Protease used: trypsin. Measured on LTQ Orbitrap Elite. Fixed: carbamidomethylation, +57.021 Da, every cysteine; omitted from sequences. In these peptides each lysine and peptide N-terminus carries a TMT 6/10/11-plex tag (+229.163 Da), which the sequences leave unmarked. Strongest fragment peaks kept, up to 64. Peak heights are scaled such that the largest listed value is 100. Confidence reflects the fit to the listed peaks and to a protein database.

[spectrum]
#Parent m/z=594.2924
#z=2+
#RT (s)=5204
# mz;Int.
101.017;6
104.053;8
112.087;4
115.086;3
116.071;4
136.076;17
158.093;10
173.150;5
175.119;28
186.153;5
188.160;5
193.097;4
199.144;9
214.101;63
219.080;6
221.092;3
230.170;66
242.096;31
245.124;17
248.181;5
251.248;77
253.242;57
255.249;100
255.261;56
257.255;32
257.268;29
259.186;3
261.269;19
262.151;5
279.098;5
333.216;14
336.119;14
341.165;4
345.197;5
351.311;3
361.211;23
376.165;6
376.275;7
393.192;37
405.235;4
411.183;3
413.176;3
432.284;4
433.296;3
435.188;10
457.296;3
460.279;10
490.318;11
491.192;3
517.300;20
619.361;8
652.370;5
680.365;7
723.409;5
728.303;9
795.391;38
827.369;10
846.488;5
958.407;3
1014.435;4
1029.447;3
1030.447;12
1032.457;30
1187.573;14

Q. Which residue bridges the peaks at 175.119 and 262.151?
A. The two peaks differ by 87.032; this matches serine (S), residue mass 87.032.

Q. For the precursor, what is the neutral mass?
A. Computed: 1186.570 Da. Method: (m/z − 1.00728) × 2.

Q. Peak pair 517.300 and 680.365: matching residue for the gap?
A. Gap: 163.065 | Match: tyrosine (Y) | Residue mass: 163.063

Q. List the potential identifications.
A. MVGYDMSR - very strong

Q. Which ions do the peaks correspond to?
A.
* 104.053 = imm(M)
* 112.087 = imm(R-NH3)
* 136.076 = imm(Y)
* 158.093 = y1-NH3
* 175.119 = y1
* 230.170 = tag ion
* 245.124 = y2-NH3
* 262.151 = y2
* 333.216 = a1
* 336.119 = internal GYD
* 361.211 = b1
* 376.165 = y3-NH3
* 393.192 = y3
* 432.284 = a2
* 435.188 = internal VGYD
* 460.279 = b2
* 491.192 = y4-NH3
* 517.300 = b3
* 652.370 = a4
* 680.365 = b4
* 728.303 = y6
* 795.391 = b5
* 827.369 = y7
* 1187.573 = prec

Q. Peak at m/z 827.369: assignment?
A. m/z 827.369 corresponds to y7, i.e. the last 7 residues (VGYDMSR), charge 1+.

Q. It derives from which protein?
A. Sterol carrier protein 2 (A0A3Q2CYW3), residues 267 to 274.